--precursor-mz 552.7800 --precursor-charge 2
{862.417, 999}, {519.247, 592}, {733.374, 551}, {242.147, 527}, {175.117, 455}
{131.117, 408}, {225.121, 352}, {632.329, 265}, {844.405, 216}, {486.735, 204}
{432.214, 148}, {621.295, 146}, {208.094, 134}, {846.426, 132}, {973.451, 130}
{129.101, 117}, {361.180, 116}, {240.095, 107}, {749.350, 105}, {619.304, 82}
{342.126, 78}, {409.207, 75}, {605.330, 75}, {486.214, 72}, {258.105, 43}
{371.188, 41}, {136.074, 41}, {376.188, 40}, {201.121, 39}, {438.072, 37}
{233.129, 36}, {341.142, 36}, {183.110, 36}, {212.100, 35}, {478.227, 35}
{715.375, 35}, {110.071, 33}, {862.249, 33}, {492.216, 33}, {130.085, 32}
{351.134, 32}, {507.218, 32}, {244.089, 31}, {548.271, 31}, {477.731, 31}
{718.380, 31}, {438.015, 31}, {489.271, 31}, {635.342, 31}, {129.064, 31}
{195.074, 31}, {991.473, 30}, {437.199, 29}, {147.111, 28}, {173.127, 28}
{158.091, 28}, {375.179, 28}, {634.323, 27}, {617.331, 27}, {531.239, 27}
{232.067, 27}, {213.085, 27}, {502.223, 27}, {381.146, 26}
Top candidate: LQETLSAADR selected as M+1, fairly confident
Modified residues: none; Share of listed intensity explained: 67%; Bonds covered: 7 of 9; Source protein: DNA-dependent protein kinase catalytic subunit (PRKDC, P78527); Protein's organism: Homo sapiens
Peak annotations:
m/z 175.117: y1
m/z 361.180: y3
m/z 432.214: y4
m/z 519.247: y5
m/z 632.329: y6
m/z 733.374: y7
m/z 862.417: y8
m/z 242.147: b2
m/z 371.188: b3
m/z 158.091: y1-NH3
m/z 502.223: y5-NH3
m/z 844.405: y8-H2O
m/z 973.451: y9-NH3
m/z 486.735: y9-H2O²⁺
m/z 225.121: b2-NH3
m/z 173.127: int LS-CO
m/z 183.110: int LS-H2O
m/z 201.121: int LS
m/z 240.095: int QE-H2O
m/z 258.105: int QE

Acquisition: Sample organism: Homo sapiens. The protease used was trypsin. The spectra were recorded with HCD fragmentation.